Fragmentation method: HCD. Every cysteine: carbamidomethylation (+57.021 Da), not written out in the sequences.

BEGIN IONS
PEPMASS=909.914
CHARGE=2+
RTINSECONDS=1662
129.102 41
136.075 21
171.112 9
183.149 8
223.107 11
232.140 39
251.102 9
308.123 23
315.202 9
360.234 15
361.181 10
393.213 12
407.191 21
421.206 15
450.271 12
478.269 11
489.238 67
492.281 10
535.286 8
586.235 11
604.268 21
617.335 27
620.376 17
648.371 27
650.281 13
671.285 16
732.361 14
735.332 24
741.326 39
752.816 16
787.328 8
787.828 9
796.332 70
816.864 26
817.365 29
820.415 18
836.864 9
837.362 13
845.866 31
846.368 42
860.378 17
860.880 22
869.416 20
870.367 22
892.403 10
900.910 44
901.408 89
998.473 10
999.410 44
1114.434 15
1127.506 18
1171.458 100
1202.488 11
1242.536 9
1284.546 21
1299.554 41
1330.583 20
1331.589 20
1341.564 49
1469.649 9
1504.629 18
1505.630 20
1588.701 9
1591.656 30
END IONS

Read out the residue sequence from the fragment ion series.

At charge 2+, a precursor m/z of 909.914 gives a neutral mass of 1817.813 Da.

y series, read from the C-terminus, beginning at water plus a proton (19.018):
y2 232.140: +213.122 = a mass that would fit G + R, or N + V
y3 361.181: +129.041 = E
y4 489.238: +128.057 = Q
y5 604.268: +115.030 = D
y6 741.326: +137.058 = H
y7 870.367: +129.041 = E
y8 999.410: +129.043 = E
y9 1114.434: +115.024 = D
y10 1171.458: +57.024 = G
y11 1284.546: +113.088 = L/I
y12 1341.564: +57.018 = G
y13 1504.629: +163.065 = Y
y14 1591.656: +87.027 = S
Last y ion to MH+: 227.16 = a mass that would fit K + V

b series, N-terminal residue first, counted from a proton (1.007):
b ion 315.202: +314.195 = a gap, left open
b ion 478.269: +163.067 = Y
b ion 535.286: +57.017 = G
b ion 648.371: +113.085 = L/I
b ion 820.415: +172.044 = a mass that would fit D + G
b ion 1330.583: +510.168 = a gap, left open

These singly charged ions give only part of the sequence: <gap 227.16>SYGLGDEEHDQE<gap 213.122>. L stands for leucine or isoleucine, which have the same mass.

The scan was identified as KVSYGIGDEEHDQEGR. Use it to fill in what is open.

227.16 = KV (calculated 227.163)
213.122 = GR (calculated 213.123)
Total: 1817.818 Da calculated, 1817.813 Da from the precursor.

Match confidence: 0.99
Annotation: y_2 232.140 | y_3 361.181 | y_4 489.238 | y_5 604.268 | y_6 741.326 | y_7 870.367 | y_8 999.410 | y_9 1114.434 | y_10 1171.458 | y_10^2 586.235 | y_11 1284.546 | y_12 1341.564 | y_12^2 671.285 | y_13 1504.629 | y_13^2 752.816 | y_14 1591.656 | y_14^2 796.332 | y_15^2 845.866 | b_3 315.202 | b_4 478.269 | b_5 535.286 | b_6 648.371 | b_8 820.415 | b_12 1330.583 | y_14-H2O^2 787.328 | y_15-H2O^2 836.864 | a_4 450.271 | a_6 620.376 | precursor-H2O^2 900.910 | precursor-NH3^2 901.408 | internal GI 171.112 | internal SY-CO 223.107 | internal SY 251.102 | internal SYG 308.123 | internal VSYG 407.191 | internal SYGI 421.206 | Y immonium 136.075 | y_14-H2O^2 isotope 787.828 | y_15-H2O^2 isotope 837.362 | y_15^2 isotope 846.368 | b_12 isotope 1331.589 | y_13 isotope 1505.630